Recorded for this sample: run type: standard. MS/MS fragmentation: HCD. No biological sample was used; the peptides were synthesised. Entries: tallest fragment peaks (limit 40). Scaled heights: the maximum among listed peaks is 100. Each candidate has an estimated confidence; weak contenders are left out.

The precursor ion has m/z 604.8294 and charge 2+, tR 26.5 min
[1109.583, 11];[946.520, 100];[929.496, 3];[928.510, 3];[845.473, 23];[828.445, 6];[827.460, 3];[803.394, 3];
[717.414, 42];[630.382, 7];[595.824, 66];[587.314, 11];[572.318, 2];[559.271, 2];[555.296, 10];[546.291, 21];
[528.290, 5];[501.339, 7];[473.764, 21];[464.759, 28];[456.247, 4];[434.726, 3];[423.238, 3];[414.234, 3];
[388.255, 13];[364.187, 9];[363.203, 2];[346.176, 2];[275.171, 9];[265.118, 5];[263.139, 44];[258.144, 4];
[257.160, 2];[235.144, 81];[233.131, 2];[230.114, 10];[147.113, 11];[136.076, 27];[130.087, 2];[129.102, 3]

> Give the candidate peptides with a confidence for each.
VYTQSEILQK
ID confidence: 99%

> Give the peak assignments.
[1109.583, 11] y9;[946.520, 100] y8;[929.496, 3] y8-NH3;[928.510, 3] y8-H2O;[845.473, 23] y7;[828.445, 6] y7-NH3;[827.460, 3] y7-H2O;[803.394, 3] b7-H2O;
[717.414, 42] y6;[630.382, 7] y5;[595.824, 66] precursor-H2O²⁺;[587.314, 11] unknown;[572.318, 2] unknown;[559.271, 2] unknown;[555.296, 10] y9²⁺;[546.291, 21] y9-H2O²⁺;
[528.290, 5] unknown;[501.339, 7] y4;[473.764, 21] y8²⁺;[464.759, 28] y8-H2O²⁺;[456.247, 4] unknown;[434.726, 3] unknown;[423.238, 3] y7²⁺;[414.234, 3] y7-H2O²⁺;
[388.255, 13] y3;[364.187, 9] b3;[363.203, 2] unknown;[346.176, 2] b3-H2O;[275.171, 9] y2;[265.118, 5] int. YT;[263.139, 44] b2;[258.144, 4] y2-NH3;
[257.160, 2] y2-H2O;[235.144, 81] a2;[233.131, 2] unknown;[230.114, 10] int. TQ;[147.113, 11] y1;[136.076, 27] Y immonium;[130.087, 2] y1-NH3;[129.102, 3] y1-H2O

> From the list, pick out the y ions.
y1, y2, y3, y4, y5, y6, y7, y8 and y9.

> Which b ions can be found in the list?
b2 and b3.

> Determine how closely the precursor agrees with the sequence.
With a calculated m/z of 604.8297, the error comes to -0.5 ppm.